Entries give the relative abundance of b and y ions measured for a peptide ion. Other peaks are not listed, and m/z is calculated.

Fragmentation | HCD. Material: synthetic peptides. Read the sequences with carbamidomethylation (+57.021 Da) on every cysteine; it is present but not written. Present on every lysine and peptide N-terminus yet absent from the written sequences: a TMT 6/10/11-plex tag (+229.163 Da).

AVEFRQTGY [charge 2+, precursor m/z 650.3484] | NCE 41
182.081, 30 "y1"
239.103, 24 "y2"
301.207, 57 "b1"
340.150, 4 "y3"
400.276, 54 "b2"
416.748, 23 "b5^2+"
468.209, 3 "y4"
480.777, 3 "b6^2+"
529.318, 100 "b3"
559.811, 3 "b8^2+"
624.310, 6 "y5"
676.387, 27 "b4"
771.378, 32 "y6"
832.488, 6 "b5"
900.421, 6 "y7"
999.489, 8 "y8"

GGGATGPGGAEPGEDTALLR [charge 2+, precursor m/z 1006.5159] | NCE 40
175.119, 81 "y1"
287.192, 22 "b1"
288.203, 14 "y2"
344.213, 22 "b2"
401.235, 45 "b3"
401.287, 9 "y3"
472.272, 61 "b4"
472.324, 10 "y4"
630.341, 55 "b6"
688.399, 25 "y6"
727.394, 3 "b7"
784.415, 18 "b8"
817.441, 4 "y7"
841.437, 39 "b9"
874.463, 5 "y8"
912.474, 39 "b10"
971.516, 100 "y9"
1041.516, 62 "b11"
1100.558, 6 "y10"
1171.595, 5 "y11"
1195.590, 2 "b13"
1228.617, 8 "y12"
1285.638, 8 "y13"
1324.633, 2 "b14"
1382.691, 14 "y14"
1439.713, 20 "y15"
1540.760, 7 "y16"
1611.797, 3 "y17"
1668.819, 2 "y18"
1724.829, 1 "b18"
1725.840, 2 "y19"
1837.913, 5 "b19"

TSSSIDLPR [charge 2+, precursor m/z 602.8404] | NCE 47
175.119, 89 "y1"
272.172, 52 "y2"
331.218, 22 "b1"
385.256, 100 "y3"
418.250, 13 "b2"
500.283, 4 "y4"
505.282, 16 "b3"
592.314, 36 "b4"
613.367, 2 "y5"
700.399, 2 "y6"
705.398, 7 "b5"
787.431, 2 "y7"
820.425, 45 "b6"
874.463, 3 "y8"
933.509, 1 "b7"

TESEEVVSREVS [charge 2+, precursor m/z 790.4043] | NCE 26
331.218, 6 "b1"
460.260, 17 "b2"
490.262, 4 "y4"
577.294, 7 "y5"
623.827, 23 "b9^2+"
676.335, 17 "b4"
688.349, 40 "b10^2+"
737.883, 100 "b11^2+"
775.431, 29 "y7"
805.378, 26 "b5"
904.446, 38 "b6"
1003.515, 25 "b7"
1033.516, 5 "y9"
1090.547, 6 "b8"
1120.548, 21 "y10"
1249.591, 14 "y11"

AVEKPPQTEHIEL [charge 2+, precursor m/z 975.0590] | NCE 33
301.207, 7 "b1"
400.276, 5 "b2"
511.287, 9 "y4"
529.318, 11 "b3"
604.874, 6 "b7^2+"
655.398, 6 "b8^2+"
719.919, 37 "b9^2+"
788.448, 100 "b10^2+"
844.990, 41 "b11^2+"
886.576, 26 "b4"
909.512, 31 "b12^2+"
983.629, 3 "b5"
1063.542, 21 "y9"
1420.800, 3 "y10"
1438.831, 5 "b9"

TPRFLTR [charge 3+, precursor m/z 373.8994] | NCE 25
175.119, 67 "y1"
276.167, 67 "y2"
292.690, 67 "b3^2+"
331.218, 67 "b1"
389.251, 67 "y3"
395.240, 67 "y6^2+"
473.290, 67 "b6^2+"
536.319, 100 "y4"

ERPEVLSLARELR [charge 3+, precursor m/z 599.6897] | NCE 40
175.119, 100 "y1"
258.161, 15 "b2^2+"
288.203, 91 "y2"
306.687, 3 "b3^2+"
322.696, 5 "y5^2+"
359.213, 16 "b1"
371.208, 49 "b4^2+"
379.238, 4 "y6^2+"
417.246, 13 "y3"
420.742, 9 "b5^2+"
422.754, 4 "y7^2+"
477.285, 9 "b6^2+"
515.314, 15 "b2"
520.801, 26 "b7^2+"
528.830, 19 "y9^2+"
573.347, 4 "y4"
577.343, 22 "b8^2+"
593.351, 5 "y10^2+"
612.367, 7 "b3"
612.861, 22 "b9^2+"
641.878, 29 "y11^2+"
644.384, 5 "y5"
690.912, 23 "b10^2+"
719.928, 7 "y12^2+"
755.433, 18 "b11^2+"
811.975, 37 "b12^2+"
840.478, 8 "b5"
844.500, 10 "y7"
953.562, 4 "b6"
957.584, 4 "y8"
1040.594, 52 "b7"
1224.715, 7 "b9"
1282.748, 6 "y11"

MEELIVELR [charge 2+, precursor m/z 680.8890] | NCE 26
175.119, 25 "y1"
288.203, 100 "y2"
361.211, 9 "b1"
417.246, 2 "y3"
490.253, 11 "b2"
516.314, 4 "y4"
619.296, 12 "b3"
629.398, 3 "y5"
732.380, 13 "b4"
742.482, 11 "y6"
845.464, 22 "b5"
871.525, 10 "y7"
944.532, 20 "b6"
1000.567, 12 "y8"
1073.575, 89 "b7"
1186.659, 13 "b8"

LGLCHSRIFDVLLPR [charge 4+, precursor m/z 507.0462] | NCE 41
136.589, 1 "y2^2+"
175.119, 35 "y1"
272.172, 50 "y2"
343.254, 18 "b1"
351.866, 12 "b7^3+"
385.256, 32 "y3"
389.560, 2 "b8^3+"
400.276, 56 "b2"
405.728, 2 "b5^2+"
438.583, 1 "b9^3+"
449.244, 3 "b6^2+"
476.926, 15 "b10^3+"
498.340, 40 "y4"
513.360, 35 "b3"
527.295, 15 "b7^2+"
564.848, 2 "y9^2+"
583.837, 4 "b8^2+"
597.408, 22 "y5"
608.364, 15 "y10^2+"
657.371, 6 "b9^2+"
673.390, 16 "b4"
676.893, 11 "y11^2+"
712.435, 7 "y6"
714.885, 100 "b10^2+"
756.909, 4 "y12^2+"
764.419, 5 "b11^2+"
810.449, 2 "b5"
820.961, 1 "b12^2+"
859.504, 4 "y7"
897.481, 1 "b6"
972.588, 3 "y8"

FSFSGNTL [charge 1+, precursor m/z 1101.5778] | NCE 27
377.239, 83 "b1"
464.271, 67 "b2"
491.246, 5 "y5"
611.339, 88 "b3"
638.314, 4 "y6"
698.371, 81 "b4"
725.346, 10 "y7"
755.393, 42 "b5"
869.435, 100 "b6"
970.483, 95 "b7"

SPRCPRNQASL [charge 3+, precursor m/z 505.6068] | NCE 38
132.102, 55 "y1"
219.134, 66 "y2"
285.682, 59 "b3^2+"
317.202, 32 "b1"
365.697, 23 "b4^2+"
492.274, 11 "b6^2+"
532.273, 12 "y5"
549.295, 100 "b7^2+"
599.809, 23 "y10^2+"
613.325, 14 "b8^2+"
785.426, 29 "y7"
945.457, 16 "y8"

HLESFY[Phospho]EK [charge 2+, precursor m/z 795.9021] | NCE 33
367.229, 100 "b1"
376.276, 50 "y1"
480.313, 54 "b2"
505.318, 21 "y2"
609.356, 61 "b3"
696.388, 15 "b4"
748.348, 12 "y3"
843.456, 11 "b5"
895.416, 16 "y4"
982.448, 47 "y5"
1111.491, 14 "y6"
1224.575, 35 "y7"